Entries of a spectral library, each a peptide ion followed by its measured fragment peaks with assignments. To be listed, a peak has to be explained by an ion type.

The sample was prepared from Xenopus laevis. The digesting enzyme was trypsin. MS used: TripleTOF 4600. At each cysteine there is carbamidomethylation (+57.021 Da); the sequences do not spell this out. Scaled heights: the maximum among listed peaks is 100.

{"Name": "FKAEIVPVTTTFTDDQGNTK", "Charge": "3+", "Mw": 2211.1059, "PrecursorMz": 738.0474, "mz": [249.1239, 345.1838, 419.2203, 530.2589, 547.2831, 589.3381, 662.3138, 688.4103, 732.0540, 777.3529, 861.3607, 878.3977, 884.5328, 985.5854, 1025.4531, 1086.6372, 1126.5160, 1169.6781, 1227.5455, 1328.5789, 1506.7013], "abundance": [14, 11, 15, 34, 36, 21, 31, 96, 10, 41, 31, 100, 52, 20, 62, 14, 40, 13, 12, 18, 6], "label": ["internal TF", "y3-NH3", "y4", "y5-NH3", "y5", "b5", "y6", "b6", "precursor-H2O+++", "y7", "y8-NH3", "y8", "b8", "b9", "y9", "b10", "y10", "b11-H2O", "y11", "y12", "y14-H2O"]}
Probability: 99%

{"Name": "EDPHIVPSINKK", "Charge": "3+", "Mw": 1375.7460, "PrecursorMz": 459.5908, "mz": [227.0673, 372.2291, 378.2307, 389.2502, 502.3321, 589.3600, 592.2808, 686.4189, 691.3406, 857.4081, 1035.6136, 1132.6960], "abundance": [16, 16, 27, 46, 62, 59, 27, 100, 27, 8, 17, 76], "label": ["b2-H2O", "y3-NH3", "y10+++", "y3", "y4", "y5", "b5", "y6", "b6", "b8-H2O", "y9", "y10"]}
Probability: 99%

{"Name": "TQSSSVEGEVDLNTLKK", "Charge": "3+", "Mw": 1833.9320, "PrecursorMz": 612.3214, "mz": [230.1146, 329.1874, 343.1635, 489.3500, 603.3900, 672.8685, 716.4656, 831.5005, 913.5477, 930.5698, 1042.5945, 1098.6284, 1116.6370, 1227.6814, 1245.6854, 1518.7909, 1587.8398, 1605.8530], "abundance": [27, 5, 9, 5, 15, 7, 4, 37, 3, 36, 2, 3, 41, 10, 29, 20, 9, 100], "label": ["b2", "internal LNT", "internal DLN", "y4", "y5", "y12++", "y6", "y7", "y8-NH3", "y8", "y9-NH3", "y10-H2O", "y10", "y11-H2O", "y11", "y14", "y15-H2O", "y15"]}
Probability: 99%

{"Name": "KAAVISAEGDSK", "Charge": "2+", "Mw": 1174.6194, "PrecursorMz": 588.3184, "mz": [216.1328, 234.1443, 254.1484, 353.2173, 370.2435, 406.1947, 483.3329, 517.2180, 535.2393, 570.3693, 579.3090, 606.2755, 675.2962, 693.3136, 788.3761, 806.3931, 905.4759, 942.4957, 976.5073, 1011.5273, 1029.5179, 1047.5464, 1175.6387], "abundance": [2, 14, 4, 2, 4, 8, 6, 2, 4, 2, 2, 7, 2, 24, 4, 27, 9, 16, 16, 1, 2, 16, 100], "label": ["y2-H2O", "y2", "b3-NH3", "b4-NH3", "b4", "y4", "b5", "y5-H2O", "y5", "b6", "precursor-H2O++", "y6", "y7-H2O", "y7", "y8-H2O", "y8", "y9", "b10", "y10", "b11-H2O", "b11", "y11", "precursor"]}
Probability: 99%